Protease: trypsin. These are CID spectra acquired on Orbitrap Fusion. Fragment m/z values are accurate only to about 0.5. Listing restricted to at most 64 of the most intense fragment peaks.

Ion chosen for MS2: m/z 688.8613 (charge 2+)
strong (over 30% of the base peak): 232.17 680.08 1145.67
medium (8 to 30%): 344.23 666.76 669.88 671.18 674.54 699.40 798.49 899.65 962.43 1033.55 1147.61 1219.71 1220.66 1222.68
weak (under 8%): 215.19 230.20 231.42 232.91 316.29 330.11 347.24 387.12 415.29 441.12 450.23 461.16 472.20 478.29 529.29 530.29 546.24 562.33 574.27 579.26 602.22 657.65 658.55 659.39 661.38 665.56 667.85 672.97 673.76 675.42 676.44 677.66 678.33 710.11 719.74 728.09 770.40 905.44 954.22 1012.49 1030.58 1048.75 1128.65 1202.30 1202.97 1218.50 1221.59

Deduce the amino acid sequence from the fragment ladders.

Charge 2+ and m/z 688.8613 put the neutral mass of the precursor at 1375.708 Da.

Reading from the C-terminal end, the y series starts at water plus a proton (19.018):
y2 232.17: +213.15 = a gap consistent with G + R, or N + V
y3 347.24: +115.07 = D
y4 478.29: +131.05 = M
y5 579.26: +100.97 = T
y6 678.33: +99.07 = V
y8 905.44: +227.11 = a gap consistent with A + R, or L/I + N, or Q + V
y9 962.43: +56.99 = G
y10 1033.55: +71.12 = A
MH+ - last y ion: 343.17 = N with the terminal +229.16

For the b series, read from the N-terminus and start from a proton (1.007):
b1 344.23: +343.22 = N with the terminal +229.16
b2 415.29: +71.06 = A
b3 472.20: +56.91 = G
b4 529.29: +57.09 = G
b 699.40: +170.11 = a gap consistent with A + V, or G + L/I
b 798.49: +99.09 = V
b 899.65: +101.16 = T
b 1030.58: +130.93 = M
b 1145.67: +115.09 = D
The gap from the last b ion to the whole peptide (MH+, less water) is 213.03, which corresponds to a gap consistent with G + R, or N + V

From these steps alone: [TMT6plex]-NAGG(170.11 Da)VTMD(213.15 Da).

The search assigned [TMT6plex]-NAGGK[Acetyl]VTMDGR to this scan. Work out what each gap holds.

Gap 170.11 -> K[Acetyl] (170.106)
Gap 213.15 -> GR (213.123)
The whole peptide comes to 1375.708 Da, against 1375.708 measured.

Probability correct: 99%
Fragment annotation: 215.19 y(2)-NH3, 232.17 y(2), 316.29 a(1), 330.11 y(3)-NH3, 344.23 b(1), 347.24 y(3), 415.29 b(2), 461.16 y(4)-NH3, 472.20 b(3), 478.29 y(4), 529.29 b(4), 562.33 y(5)-NH3, 579.26 y(5), 678.33 y(6), 680.08 precursor-H2O++, 699.40 b(5), 798.49 b(6), 899.65 b(7), 905.44 y(8), 962.43 y(9), 1012.49 b(8)-H2O, 1030.58 b(8), 1033.55 y(10), 1128.65 b(9)-NH3, 1145.67 b(9)